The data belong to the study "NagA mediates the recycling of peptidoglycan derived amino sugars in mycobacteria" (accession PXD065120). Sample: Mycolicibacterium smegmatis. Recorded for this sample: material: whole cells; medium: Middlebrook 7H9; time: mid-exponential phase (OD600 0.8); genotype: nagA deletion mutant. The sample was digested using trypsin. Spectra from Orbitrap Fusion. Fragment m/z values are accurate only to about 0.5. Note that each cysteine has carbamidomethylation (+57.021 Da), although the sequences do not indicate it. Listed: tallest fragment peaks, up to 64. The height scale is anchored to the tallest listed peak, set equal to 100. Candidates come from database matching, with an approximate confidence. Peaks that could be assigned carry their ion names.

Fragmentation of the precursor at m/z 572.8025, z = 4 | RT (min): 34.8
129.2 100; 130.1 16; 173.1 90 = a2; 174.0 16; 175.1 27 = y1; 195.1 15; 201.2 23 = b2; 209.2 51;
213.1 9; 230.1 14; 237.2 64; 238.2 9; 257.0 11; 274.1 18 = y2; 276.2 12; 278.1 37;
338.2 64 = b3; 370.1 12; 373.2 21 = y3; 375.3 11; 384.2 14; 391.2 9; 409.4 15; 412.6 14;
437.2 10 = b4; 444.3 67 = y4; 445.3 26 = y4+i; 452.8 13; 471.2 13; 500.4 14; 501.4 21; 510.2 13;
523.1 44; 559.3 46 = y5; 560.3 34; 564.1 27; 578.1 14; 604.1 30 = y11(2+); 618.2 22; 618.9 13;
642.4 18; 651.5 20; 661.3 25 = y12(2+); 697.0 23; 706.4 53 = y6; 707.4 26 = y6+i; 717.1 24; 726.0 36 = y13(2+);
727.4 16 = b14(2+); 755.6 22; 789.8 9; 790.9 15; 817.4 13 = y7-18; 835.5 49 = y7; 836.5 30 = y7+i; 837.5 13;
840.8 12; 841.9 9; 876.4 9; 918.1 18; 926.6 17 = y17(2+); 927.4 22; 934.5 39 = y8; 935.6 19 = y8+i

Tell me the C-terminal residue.
The residue is arginine (R).

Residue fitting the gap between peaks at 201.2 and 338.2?
The residue mass of histidine (H) is 137.1, which matches the gap of 137.0.

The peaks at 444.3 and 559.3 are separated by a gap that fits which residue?
The distance between the peaks is 115.0, which fits the residue mass of aspartate (D), 115.0.

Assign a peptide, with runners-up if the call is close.
TVHVTATKEDGSKVEFDAVVR 99%